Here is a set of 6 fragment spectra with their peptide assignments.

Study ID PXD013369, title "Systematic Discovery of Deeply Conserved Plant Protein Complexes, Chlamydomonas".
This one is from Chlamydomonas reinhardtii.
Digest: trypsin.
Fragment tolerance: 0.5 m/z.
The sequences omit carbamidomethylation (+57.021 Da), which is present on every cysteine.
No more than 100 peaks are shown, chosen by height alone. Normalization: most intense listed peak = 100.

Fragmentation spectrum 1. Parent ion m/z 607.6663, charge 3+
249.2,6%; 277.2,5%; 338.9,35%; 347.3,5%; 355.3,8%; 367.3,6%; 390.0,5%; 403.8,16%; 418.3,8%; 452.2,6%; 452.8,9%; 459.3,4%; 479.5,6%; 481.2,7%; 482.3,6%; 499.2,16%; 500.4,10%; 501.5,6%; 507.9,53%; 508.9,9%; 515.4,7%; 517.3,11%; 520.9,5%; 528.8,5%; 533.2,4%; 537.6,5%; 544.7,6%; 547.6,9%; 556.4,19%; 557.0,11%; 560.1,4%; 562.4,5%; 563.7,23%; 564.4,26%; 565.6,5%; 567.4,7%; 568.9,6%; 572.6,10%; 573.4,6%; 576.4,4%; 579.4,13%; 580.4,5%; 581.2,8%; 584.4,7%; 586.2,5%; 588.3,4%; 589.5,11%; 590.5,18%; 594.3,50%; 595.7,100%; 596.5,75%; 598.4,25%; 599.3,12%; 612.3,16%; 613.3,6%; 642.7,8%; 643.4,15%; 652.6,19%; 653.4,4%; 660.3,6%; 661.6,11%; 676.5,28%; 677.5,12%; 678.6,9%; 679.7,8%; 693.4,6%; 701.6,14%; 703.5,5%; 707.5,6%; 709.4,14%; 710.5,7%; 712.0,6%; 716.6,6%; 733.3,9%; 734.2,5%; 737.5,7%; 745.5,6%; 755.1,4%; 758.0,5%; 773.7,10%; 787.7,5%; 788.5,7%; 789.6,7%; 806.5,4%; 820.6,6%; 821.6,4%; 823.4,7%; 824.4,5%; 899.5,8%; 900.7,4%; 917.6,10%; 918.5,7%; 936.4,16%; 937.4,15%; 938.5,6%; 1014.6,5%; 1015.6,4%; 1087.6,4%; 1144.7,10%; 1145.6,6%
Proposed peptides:
1. AGGAGGGALPPPPSGPPPPLR isolated at M+1 (confidence 0.99)
Peak labels:
579.4 y5+
676.5 y6+
338.9 y6++
733.3 y7+
820.6 y8+
917.6 y9+
1014.6 y10+
507.9 y10++
556.4 y11++
661.6 y13++
499.2 b8+
612.3 b9+
355.3 b10++
806.5 b11+
403.8 b11++
452.2 b12++
1087.6 b14+
1144.7 b15+
899.5 y9-H2O+
652.6 y13-H2O++
481.2 b8-H2O+
594.3 b9-H2O+
709.4 b10+ or b18-H2O++
580.4 y5+ M+1
613.3 b9+ M+1
677.5 y6+ M+1
734.2 y7+ M+1
900.7 y9-H2O+ M+1
918.5 y9+ M+1
1145.6 b15+ M+1

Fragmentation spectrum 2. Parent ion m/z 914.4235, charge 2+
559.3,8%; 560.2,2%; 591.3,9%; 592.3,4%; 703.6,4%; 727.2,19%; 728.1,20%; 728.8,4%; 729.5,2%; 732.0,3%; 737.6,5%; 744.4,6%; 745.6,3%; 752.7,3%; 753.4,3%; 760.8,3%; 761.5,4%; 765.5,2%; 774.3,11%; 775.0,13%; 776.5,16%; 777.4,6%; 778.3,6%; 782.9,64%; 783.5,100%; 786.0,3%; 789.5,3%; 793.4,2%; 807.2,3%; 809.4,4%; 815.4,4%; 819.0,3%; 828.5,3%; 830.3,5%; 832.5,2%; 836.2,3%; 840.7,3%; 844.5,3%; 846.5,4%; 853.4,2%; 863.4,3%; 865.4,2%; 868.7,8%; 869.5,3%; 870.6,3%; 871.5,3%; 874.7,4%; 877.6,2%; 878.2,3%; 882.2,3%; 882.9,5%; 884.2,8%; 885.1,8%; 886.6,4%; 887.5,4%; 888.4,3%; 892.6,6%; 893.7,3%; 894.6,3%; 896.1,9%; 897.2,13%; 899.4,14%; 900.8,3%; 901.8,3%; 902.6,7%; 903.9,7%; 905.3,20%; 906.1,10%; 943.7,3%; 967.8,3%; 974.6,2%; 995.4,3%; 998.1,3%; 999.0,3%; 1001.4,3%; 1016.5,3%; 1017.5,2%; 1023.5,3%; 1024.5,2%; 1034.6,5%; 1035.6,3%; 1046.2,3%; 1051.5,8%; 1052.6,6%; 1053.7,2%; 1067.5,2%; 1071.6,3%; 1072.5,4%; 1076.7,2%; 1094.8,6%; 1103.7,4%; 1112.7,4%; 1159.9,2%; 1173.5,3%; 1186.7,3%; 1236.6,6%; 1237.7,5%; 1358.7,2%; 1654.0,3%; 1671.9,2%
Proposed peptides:
1. FDTCLREEGKPMMGR isolated at M+1 (confidence 0.99)
Peak labels:
591.3 y5+
776.5 y7+
782.9 y13++
793.4 b6+
1051.5 b8+
1236.6 b10+
1016.5 y9-H2O+
1023.5 a8+
905.3 parent-H2O++
592.3 y5+ M+1
777.4 y7+ M+1
1052.6 b8+ M+1
1237.7 b10+ M+1

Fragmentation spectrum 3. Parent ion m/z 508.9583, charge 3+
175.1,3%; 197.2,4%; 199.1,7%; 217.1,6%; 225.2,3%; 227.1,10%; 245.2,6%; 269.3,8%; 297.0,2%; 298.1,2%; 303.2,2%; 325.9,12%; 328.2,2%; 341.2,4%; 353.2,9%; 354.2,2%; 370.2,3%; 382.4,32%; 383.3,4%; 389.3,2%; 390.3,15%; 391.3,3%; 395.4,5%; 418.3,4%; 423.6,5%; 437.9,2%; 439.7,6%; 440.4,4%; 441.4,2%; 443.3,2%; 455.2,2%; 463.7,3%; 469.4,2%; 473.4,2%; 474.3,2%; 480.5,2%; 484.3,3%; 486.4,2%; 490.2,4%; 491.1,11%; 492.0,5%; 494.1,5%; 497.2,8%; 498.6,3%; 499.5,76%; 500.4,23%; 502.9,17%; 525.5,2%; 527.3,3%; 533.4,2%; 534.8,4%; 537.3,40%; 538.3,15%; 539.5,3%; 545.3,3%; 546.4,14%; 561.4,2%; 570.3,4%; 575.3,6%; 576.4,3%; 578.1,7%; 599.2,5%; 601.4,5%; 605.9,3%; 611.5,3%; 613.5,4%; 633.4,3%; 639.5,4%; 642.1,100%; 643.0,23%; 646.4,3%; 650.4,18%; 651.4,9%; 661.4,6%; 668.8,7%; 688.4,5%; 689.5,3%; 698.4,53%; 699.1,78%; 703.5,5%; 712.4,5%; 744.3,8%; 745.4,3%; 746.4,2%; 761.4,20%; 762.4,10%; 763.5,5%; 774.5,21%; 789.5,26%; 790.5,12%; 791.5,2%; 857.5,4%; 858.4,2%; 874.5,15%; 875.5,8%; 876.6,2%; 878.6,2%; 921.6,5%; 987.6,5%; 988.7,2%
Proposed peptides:
1. KIGAFEDIIFSKR isolated at M+1 (confidence 0.99)
Peak labels:
175.1 y1+
303.2 y2+
390.3 y3+
537.3 y4+
650.4 y5+
325.9 y5++
382.4 y6++
878.6 y7+
642.1 y11++
698.4 y12++
370.2 b4+
646.4 b6+
761.4 b7+
874.5 b8+
987.6 b9+
353.2 b4-NH3+
502.9 parent-H2O+++
354.2 b4-NH3+ M+1
391.3 y3+ M+1
538.3 y4+ M+1
651.4 y5+ M+1
762.4 b7+ M+1
875.5 b8+ M+1
988.7 b9+ M+1

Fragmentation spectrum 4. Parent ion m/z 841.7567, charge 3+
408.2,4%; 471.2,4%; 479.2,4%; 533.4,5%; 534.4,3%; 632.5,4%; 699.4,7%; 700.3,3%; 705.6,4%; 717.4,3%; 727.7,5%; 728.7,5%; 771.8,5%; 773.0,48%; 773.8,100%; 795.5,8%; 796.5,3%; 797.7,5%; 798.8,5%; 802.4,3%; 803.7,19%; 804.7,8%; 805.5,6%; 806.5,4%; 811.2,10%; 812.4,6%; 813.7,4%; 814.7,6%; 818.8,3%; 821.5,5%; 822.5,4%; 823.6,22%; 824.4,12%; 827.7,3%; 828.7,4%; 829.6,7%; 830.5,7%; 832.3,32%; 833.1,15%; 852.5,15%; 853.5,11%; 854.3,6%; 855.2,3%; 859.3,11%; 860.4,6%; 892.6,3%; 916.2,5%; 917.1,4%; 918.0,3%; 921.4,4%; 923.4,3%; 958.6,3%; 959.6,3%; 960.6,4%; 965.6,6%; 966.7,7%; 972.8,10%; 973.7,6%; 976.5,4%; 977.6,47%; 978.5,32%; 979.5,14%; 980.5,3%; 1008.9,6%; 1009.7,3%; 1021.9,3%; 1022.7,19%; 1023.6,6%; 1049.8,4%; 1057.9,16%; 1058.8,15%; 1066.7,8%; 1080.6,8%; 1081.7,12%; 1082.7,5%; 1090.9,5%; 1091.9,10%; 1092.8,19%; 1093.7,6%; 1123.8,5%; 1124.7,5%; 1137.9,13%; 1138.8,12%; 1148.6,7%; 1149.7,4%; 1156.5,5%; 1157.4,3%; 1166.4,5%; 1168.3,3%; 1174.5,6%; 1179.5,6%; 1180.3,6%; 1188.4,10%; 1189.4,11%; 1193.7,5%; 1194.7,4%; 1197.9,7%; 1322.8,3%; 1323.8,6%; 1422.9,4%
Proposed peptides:
1. LPMFGCRDPMQVLREIVACTK isolated at M+2 (confidence 0.90)
2. LPMFGCRDPMQ[Deamidated]VLREIVACTK isolated at M+1 (confidence 0.10)
The 1 Da shift has two readings: isotope or deamidation.
Peak labels (first sequence):
408.2 y3+
479.2 y4+
976.5 y8+
773.0 y13++
830.5 y14++
803.7 y20+++
977.6 b8+
773.8 b13++
972.8 b16++
1057.9 b18++
1137.9 b19++
1081.7 y18-H2O++
978.5 b8+ M+1

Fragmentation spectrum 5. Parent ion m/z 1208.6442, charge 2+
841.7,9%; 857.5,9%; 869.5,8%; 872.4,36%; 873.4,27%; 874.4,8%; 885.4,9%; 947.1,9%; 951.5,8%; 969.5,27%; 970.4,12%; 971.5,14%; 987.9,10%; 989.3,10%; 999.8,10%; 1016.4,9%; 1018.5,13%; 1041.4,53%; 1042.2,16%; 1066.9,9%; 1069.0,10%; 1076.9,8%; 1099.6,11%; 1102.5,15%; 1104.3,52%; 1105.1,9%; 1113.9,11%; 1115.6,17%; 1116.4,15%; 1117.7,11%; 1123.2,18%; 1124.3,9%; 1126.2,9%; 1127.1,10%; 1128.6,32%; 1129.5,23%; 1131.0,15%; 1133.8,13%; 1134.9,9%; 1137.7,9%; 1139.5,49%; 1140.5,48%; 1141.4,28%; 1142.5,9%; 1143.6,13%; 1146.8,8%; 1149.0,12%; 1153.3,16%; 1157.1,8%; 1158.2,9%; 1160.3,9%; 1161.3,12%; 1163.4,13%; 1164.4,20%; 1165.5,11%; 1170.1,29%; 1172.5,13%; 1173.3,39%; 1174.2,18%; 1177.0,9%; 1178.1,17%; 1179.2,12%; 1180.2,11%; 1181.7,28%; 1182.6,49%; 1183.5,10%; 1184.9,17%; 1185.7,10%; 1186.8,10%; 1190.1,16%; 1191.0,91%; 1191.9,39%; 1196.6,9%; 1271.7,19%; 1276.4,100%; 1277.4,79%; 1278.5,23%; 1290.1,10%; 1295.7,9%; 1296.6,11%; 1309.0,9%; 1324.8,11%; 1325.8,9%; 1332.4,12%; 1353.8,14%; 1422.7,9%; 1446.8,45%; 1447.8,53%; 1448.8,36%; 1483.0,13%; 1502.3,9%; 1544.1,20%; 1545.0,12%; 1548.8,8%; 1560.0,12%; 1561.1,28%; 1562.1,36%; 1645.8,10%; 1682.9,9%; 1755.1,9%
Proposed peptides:
1. LGPIVDTCLPPIPAVPLPTECR isolated at M+1 (confidence 0.90)
Peak labels:
872.4 y7+
971.5 y8+
1139.5 y10+
1446.8 y13+
1560.0 y14+
1123.2 y20++
969.5 b9+
951.5 b9-H2O+
970.4 b9+ M+1

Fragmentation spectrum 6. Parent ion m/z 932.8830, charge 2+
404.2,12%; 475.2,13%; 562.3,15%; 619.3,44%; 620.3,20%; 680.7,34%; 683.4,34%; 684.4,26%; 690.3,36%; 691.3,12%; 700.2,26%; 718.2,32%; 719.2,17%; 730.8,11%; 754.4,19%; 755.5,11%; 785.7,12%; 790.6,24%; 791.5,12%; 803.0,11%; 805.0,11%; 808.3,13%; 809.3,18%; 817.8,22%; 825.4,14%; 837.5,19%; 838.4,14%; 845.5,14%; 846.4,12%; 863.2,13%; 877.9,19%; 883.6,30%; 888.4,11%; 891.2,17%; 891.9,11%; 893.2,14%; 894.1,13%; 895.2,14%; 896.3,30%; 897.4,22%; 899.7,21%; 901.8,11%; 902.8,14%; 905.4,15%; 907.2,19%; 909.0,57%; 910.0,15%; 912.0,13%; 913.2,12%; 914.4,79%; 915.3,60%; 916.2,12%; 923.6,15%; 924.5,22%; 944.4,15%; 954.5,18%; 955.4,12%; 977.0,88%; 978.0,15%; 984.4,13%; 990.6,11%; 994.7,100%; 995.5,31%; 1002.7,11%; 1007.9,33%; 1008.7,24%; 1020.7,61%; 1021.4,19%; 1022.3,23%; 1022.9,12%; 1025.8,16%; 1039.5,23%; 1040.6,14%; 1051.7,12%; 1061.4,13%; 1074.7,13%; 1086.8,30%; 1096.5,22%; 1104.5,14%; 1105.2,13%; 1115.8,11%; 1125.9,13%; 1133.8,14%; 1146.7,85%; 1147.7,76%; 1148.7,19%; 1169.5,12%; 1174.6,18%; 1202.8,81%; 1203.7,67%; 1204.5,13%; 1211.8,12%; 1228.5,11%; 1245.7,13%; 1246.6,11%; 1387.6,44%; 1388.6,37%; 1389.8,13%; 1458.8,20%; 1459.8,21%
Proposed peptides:
1. CSSAAGQYDSFAGSAGDGR isolated at M+1 (confidence 0.99)
Peak labels:
404.2 y4+
475.2 y5+
562.3 y6+
619.3 y7+
690.3 y8+
837.5 y9+
924.5 y10+
1039.5 y11+
1202.8 y12+
1387.6 y14+
1458.8 y15+
825.4 b8+
1174.6 b11+
1245.7 b12+
808.3 b8-NH3+
1228.5 b12-NH3+
923.6 parent-H2O++
620.3 y7+ M+1
691.3 y8+ M+1
1040.6 y11+ M+1
1203.7 y12+ M+1
1246.6 b12+ M+1
1388.6 y14+ M+1
1459.8 y15+ M+1